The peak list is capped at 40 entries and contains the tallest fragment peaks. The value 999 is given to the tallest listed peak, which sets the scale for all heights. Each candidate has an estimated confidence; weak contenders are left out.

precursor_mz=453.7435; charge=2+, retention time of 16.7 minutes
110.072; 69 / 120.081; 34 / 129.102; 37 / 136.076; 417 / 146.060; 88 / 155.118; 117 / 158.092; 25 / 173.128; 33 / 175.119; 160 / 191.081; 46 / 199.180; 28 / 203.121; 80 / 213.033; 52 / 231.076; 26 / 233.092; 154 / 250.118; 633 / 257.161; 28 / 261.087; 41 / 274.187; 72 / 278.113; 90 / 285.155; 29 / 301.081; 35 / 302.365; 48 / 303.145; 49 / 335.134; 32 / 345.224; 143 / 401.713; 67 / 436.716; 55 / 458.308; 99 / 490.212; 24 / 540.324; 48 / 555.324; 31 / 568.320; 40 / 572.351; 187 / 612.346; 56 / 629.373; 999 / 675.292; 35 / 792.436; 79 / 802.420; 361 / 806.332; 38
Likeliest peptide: NYGNLAVR [99%]
Formula: C39H63N13O12; Theoretical neutral mass: 905.4719 Da; Matched intensity: 67%; Backbone bonds with an ion: 7 of 7; Precursor neutral mass: 905.472 Da; Specificity: one end was not made by the enzyme; Order taken from the database: none
Assignments: 136.076 [Imm-Y], 158.092 [y1-NH3], 175.119 [y1], 250.118 [a2], 257.161 [y2-NH3], 261.087 [b2-NH3], 274.187 [y2], 278.113 [b2], 285.155 [internal-GNL], 335.134 [b3], 345.224 [y3], 458.308 [y4], 555.324 [y5-NH3], 572.351 [y5], 612.346 [y6-NH3], 629.373 [y6], 792.436 [y7]

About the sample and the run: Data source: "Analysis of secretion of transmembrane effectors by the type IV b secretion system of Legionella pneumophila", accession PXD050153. The analysed material came from Legionella pneumophila. The digestion used trypsin. MS instrument: Q Exactive | fragmentation: HCD.